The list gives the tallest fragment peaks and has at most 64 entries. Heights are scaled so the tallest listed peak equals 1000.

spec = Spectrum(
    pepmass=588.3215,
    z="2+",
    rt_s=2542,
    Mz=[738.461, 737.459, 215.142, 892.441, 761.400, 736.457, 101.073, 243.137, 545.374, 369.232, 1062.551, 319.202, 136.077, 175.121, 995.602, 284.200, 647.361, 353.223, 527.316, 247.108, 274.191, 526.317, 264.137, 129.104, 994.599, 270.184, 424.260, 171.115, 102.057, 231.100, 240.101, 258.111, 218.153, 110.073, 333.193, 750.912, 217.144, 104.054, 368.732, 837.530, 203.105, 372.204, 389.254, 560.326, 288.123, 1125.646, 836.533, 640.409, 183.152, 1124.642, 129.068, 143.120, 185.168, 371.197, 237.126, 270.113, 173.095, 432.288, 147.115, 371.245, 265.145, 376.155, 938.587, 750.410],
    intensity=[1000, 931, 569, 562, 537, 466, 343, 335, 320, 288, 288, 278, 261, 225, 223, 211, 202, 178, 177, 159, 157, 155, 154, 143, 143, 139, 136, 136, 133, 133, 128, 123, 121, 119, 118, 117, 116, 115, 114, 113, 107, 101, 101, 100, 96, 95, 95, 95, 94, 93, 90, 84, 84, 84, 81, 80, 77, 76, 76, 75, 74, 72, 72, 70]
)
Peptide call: IGIMNSNISAR
Probability: 99%
Modified residues: none
Elemental formula: C48H86N16O16S
Calculated monoisotopic mass: 1174.6128 Da
Precursor mass error: +13.3 ppm
Bond coverage: 8 of 10
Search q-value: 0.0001
Neutral mass: 1174.628 Da
Residues whose order the peaks leave open: N7-I8, S9-A10
Ions assigned:
ion	m/z
imm(M)	104.05
a2	143.12
b2	171.12
y1	175.12
b3	284.20
y3	333.19
y5	560.33
y6	647.36
y7	761.40
y8	892.44
y10	1062.55

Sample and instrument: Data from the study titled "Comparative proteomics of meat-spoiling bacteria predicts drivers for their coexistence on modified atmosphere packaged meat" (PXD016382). Conditions of this sample: material: bacterial cells; medium: meat simulation medium; time: exponential growth phase. Proteins were proteolysed with trypsin. Data were collected with HCD fragmentation on Q Exactive HF-X.